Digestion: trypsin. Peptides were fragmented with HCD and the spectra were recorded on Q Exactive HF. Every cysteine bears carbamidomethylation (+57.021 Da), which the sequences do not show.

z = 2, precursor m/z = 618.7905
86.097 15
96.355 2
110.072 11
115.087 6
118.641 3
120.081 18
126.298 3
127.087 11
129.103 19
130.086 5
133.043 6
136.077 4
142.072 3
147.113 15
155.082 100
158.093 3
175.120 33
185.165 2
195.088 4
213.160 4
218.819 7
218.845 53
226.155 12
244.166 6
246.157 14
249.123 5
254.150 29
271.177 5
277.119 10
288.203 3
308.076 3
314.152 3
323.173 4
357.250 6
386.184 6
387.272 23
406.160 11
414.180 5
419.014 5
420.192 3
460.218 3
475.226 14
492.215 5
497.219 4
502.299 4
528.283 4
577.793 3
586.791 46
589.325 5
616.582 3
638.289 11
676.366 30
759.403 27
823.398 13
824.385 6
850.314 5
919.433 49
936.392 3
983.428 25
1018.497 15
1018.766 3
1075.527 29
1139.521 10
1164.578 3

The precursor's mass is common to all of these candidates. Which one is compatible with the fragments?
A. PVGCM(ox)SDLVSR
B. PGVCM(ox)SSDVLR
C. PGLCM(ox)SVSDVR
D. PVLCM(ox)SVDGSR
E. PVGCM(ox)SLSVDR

Answer: B
b and y ions matched to peaks: 9 for A, 14 for B, 3 for C, 2 for D and 9 for E.

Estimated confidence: 0.99
Peak annotations: 86.097 is Imm-L/I, 127.087 is a2+, 133.043 is Imm-C(cam), 155.082 is b2+, 158.093 is y1-NH3+, 175.120 is y1+, 185.165 is VL-CO internal, 213.160 is VL internal, 226.155 is a3+, 254.150 is b3+, 271.177 is y2-NH3+, 288.203 is y2+, 386.184 is a4+, 387.272 is y3+, 414.180 is b4+, 460.218 is y8-CH4SO++, 492.215 is y8++, 497.219 is b5-CH4SO+, 502.299 is y4+, 586.791 is p-CH4SO++, 589.325 is y5+, 676.366 is y6+, 759.403 is y7-CH4SO+, 823.398 is y7+, 850.314 is b8+, 919.433 is y8-CH4SO+, 983.428 is y8+, 1018.497 is y9-CH4SO+, 1075.527 is y10-CH4SO+, 1139.521 is y10+